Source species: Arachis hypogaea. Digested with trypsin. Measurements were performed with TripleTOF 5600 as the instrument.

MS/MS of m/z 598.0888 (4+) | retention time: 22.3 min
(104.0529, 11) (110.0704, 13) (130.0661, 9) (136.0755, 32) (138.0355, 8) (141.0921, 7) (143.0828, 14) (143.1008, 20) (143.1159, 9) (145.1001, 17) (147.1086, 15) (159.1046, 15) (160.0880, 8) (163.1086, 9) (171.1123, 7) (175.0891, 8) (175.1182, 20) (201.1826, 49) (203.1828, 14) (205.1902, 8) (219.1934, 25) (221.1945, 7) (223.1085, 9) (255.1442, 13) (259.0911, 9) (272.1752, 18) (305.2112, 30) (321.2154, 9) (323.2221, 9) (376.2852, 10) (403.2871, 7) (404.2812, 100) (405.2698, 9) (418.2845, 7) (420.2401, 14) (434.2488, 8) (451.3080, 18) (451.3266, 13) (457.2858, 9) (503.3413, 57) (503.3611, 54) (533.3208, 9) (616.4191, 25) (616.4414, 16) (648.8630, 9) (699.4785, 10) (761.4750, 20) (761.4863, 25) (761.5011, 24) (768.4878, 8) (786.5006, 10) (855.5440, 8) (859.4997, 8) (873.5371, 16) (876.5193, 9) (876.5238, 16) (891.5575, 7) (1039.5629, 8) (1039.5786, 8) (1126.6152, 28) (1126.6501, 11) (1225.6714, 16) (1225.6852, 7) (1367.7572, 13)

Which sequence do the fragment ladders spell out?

Taking the precursor at m/z 598.0888 with its charge of 4+, we get a neutral mass of 2388.326 Da.

y ladder as read from the C-terminus, with water plus a proton (19.018) as the base:
y1 175.1182: +156.1004 = R
y2 272.1752: +97.0570 = P
y4 761.4863: +489.3111 = a gap, perhaps G + K(+304.21)
y5 876.5193: +115.0330 = perhaps D
y6 1039.5786: +163.0593 = Y
y7 1126.6152: +87.0366 = S
y8 1225.6852: +99.0700 = V
y10 1367.7572: +142.0720 = perhaps A + A
MH+ - last y ion: 1021.58 = a stretch of undetermined residues

b ions in order from the N-terminus, measured from a proton (1.007):
b1 404.2812: +403.2739 = V with the terminal +304.21
b2 503.3413: +99.0601 = V
b3 616.4414: +113.1001 = L/I
b? 891.5575: +275.1161 = a gap, perhaps F + Q

Across the two ladders, b 891.5575 to the complement of y 1367.7572: 131.03 = M

These steps get as far as [iTRAQ8plex]-VVL[275.1161]M[142.0720]VSY[115.0330][489.3111]PR, leaving the gaps open. L stands for leucine or isoleucine, which have the same mass.

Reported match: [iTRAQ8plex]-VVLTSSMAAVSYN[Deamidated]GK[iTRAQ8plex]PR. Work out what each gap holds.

275.1161: TSS, 275.112 by calculation
142.0720: AA, 142.074 by calculation
115.0330: N[Deamidated], 115.027 by calculation
489.3111: GK[iTRAQ8plex], 489.322 by calculation
Whole peptide: calculated 2388.330 Da, measured 2388.326.

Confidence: 99%
What each peak is:
- 104.0529: imm M
- 136.0755: imm Y
- 143.0828: internal AA
- 143.1159: internal AV-CO
- 171.1123: internal AV
- 175.1182: y1
- 255.1442: y2-NH3
- 272.1752: y2
- 305.2112: intact tag
- 376.2852: a1
- 404.2812: b1
- 503.3413: b2
- 616.4414: b3
- 648.8630: y9++
- 699.4785: b4-H2O
- 761.4863: y4
- 786.5006: b5-H2O
- 859.4997: y5-NH3
- 873.5371: b6-H2O
- 876.5193: y5
- 891.5575: b6
- 1039.5786: y6
- 1126.6152: y7
- 1225.6852: y8
- 1367.7572: y10